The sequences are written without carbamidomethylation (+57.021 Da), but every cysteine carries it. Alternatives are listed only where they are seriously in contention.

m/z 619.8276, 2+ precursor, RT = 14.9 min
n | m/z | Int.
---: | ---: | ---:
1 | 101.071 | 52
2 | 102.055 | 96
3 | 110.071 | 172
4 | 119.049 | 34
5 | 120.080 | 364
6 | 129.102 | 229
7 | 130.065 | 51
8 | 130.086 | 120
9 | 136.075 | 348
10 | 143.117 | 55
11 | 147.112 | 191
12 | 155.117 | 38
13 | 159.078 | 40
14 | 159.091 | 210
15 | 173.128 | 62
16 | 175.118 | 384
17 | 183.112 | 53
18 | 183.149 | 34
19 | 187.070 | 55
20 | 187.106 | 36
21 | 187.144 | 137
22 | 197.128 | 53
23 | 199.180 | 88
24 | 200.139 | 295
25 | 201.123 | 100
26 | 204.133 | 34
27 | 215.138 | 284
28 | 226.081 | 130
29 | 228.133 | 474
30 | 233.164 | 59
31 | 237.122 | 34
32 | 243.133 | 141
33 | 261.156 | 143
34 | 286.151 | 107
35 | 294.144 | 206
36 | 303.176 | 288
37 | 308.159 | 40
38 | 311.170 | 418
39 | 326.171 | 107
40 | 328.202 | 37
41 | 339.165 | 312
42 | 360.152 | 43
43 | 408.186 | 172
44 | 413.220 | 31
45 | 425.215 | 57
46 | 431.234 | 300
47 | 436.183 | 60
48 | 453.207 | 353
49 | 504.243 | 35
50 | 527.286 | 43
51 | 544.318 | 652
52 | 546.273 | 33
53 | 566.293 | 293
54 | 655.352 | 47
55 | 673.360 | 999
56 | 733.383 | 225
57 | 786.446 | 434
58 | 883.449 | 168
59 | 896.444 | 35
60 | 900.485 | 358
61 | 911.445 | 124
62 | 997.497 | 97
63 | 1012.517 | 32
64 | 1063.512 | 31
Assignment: (pyro)-QNINLELQQR
Assignment confidence: 99%
Elemental formula: C52H87N17O18 | Monoisotopic mass: 1237.6415 Da | Precursor mass error: -0.7 ppm | Explained intensity: 61% | Backbone bonds with an ion: 8 of 9
Fragment assignments: 175.118: y1 | 303.176: y2 | 431.234: y3 | 544.318: y4 | 673.360: y5 | 786.446: y6 | 900.485: y7 | 226.081: b2 | 339.165: b3 | 453.207: b4 | 566.293: b5 | 286.151: y2-NH3 | 527.286: y4-NH3 | 655.352: y5-H2O | 436.183: b4-NH3 | 311.170: a3 | 425.215: a4 | 200.139: NI-CO internal | 215.138: LE-CO internal | 228.133: NI internal | 243.133: LE internal | 101.071: Q immonium | 102.055: E immonium

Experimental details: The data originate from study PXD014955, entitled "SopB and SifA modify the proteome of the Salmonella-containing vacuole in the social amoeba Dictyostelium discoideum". The study's record names Dictyostelium discoideum and Salmonella enterica subsp. enterica serovar Typhimurium str. 14028S. Recorded for this sample: fraction: gel slice 3. The enzyme used for digestion was trypsin. For these measurements the instrument was Q Exactive and fragmentation was done by HCD.